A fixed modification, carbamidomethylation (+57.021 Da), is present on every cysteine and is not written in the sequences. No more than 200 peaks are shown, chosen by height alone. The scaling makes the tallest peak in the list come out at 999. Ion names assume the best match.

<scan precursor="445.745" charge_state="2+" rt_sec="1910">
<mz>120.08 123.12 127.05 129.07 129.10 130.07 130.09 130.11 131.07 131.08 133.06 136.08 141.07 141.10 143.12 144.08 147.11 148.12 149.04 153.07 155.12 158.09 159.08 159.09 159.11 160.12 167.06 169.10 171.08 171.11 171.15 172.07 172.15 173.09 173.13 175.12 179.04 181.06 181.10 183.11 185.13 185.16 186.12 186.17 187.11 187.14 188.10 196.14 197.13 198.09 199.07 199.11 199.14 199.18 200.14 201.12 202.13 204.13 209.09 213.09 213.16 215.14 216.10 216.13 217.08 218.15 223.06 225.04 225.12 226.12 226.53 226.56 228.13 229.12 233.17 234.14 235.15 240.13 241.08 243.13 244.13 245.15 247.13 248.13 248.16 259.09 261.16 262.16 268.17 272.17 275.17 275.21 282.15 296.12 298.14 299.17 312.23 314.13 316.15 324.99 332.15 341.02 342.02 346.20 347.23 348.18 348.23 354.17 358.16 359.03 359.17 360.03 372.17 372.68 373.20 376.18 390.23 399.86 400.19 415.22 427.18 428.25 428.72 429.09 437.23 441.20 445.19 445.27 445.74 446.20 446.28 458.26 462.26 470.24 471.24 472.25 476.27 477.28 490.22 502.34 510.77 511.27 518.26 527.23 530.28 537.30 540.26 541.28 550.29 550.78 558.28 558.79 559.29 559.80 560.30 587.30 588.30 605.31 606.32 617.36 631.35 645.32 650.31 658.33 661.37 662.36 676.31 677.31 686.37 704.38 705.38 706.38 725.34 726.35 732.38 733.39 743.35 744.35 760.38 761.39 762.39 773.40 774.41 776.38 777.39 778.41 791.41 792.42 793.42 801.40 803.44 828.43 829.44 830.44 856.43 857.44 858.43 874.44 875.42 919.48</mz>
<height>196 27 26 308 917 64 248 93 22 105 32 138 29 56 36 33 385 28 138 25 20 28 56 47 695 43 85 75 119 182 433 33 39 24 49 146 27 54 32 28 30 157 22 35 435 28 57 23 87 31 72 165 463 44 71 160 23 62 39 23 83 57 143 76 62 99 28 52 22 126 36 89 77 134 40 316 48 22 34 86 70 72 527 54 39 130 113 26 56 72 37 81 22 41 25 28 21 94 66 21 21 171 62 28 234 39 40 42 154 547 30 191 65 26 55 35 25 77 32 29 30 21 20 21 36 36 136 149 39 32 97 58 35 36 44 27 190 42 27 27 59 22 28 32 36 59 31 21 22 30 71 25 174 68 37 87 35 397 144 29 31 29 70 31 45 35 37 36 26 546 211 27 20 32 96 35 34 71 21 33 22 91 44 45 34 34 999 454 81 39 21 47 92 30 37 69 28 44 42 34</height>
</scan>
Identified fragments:
y1 147.11
y2 234.14
y3 347.23
y4 476.27
y5 605.31
y6 704.38
y7 791.41
b2 187.11
b4 415.22
y1-H2O 129.10
y1-NH3 130.09
y2-H2O 216.13
y4-H2O 458.26
y5-H2O 587.30
y6-H2O 686.37
y7-H2O 773.40
b2-H2O 169.10
b3-H2O 268.17
a2 159.11
prec-NH3 2+ 437.23
SVE-H2O internal 298.14
SVE internal 316.15
VEE internal 358.16
SVEE internal 445.19
VEEL internal 471.24
y1-H2O M+1 130.11
y1 M+1 148.12
a2 M+1 160.12
y2 M+1 235.15
y3 M+1 348.23
VEE internal M+1 359.17
VEEL internal M+1 472.25
y5-H2O M+1 588.30
y5 M+1 606.32
y6 M+1 705.38
y6 M+2 706.38
y7-H2O M+1 774.41
y7 M+1 792.42
y7 M+2 793.42
Top hit: VSVEELSK
Certainty: 99%
Mods: none; Chemical formula: C38H67N9O15; Calculated monoisotopic mass: 889.4757 Da; Matched intensity: 41%; Backbone bonds with an ion: 7 of 7; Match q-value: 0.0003; From protein: Type II secretory pathway, component PulD (Ferpe_1676, H9UDZ1); Protein positions: 219-226; Order not shown by the fragments: none

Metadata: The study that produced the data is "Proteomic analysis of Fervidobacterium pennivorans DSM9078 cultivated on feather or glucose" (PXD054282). The sample under study is from Fervidobacterium pennivorans DSM 9078. Sample details: strain: DSM 9078; genome: CP003260. Cleavage enzyme: trypsin. The data come from Orbitrap Exploris 480.